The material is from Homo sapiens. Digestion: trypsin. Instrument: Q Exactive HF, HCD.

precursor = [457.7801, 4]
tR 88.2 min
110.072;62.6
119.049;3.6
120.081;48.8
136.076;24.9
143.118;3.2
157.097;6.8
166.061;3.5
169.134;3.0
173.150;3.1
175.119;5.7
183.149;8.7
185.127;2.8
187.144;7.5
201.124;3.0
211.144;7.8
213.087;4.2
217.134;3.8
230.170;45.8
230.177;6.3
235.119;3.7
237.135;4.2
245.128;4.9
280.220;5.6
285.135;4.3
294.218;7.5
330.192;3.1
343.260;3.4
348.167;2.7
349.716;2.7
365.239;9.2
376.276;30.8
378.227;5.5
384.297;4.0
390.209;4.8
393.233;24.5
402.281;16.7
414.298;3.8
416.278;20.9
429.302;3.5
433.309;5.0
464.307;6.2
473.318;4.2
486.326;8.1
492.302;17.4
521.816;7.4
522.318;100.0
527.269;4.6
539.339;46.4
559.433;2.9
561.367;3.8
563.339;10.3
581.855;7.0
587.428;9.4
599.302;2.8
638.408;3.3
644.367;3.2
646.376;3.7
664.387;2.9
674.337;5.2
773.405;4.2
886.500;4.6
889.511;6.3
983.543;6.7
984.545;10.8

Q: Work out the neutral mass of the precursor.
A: 1827.091 Da, found by subtracting 1.00728 from the m/z and multiplying the difference by 4.

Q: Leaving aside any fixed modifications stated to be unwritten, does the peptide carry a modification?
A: The answer is yes: a TMT 6/10/11-plex tag on the N-terminus, a TMT 6/10/11-plex tag on K1 and a TMT 6/10/11-plex tag on K9.

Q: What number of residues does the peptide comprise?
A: Its length is 9 residues.

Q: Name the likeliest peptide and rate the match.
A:
* (+229.16)-K(+229.16)PFPDFVYK(+229.16)	confident, 99%

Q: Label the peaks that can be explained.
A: 120.08 Imm-F, 136.08 Imm-Y, 213.09 int(PD), 217.13 int(PF-28), 230.17 intact tag, 245.13 int(PF), 294.22 b1^2, 376.28 y1, 416.28 b3^2, 522.32 b5^2, 539.34 y2, 559.43 a1, 587.43 b1, 638.41 y3
Probable second peptide in the scan: (+229.16)-YVATLGVEVHPLVFHTNR, 5+, precursor 457.06. Ions: 175.12 y1, 390.21 y3, 492.30 b2, 527.27 y4, 563.34 b3, 664.39 b4, 674.34 y5, 773.41 y6, 983.54 y8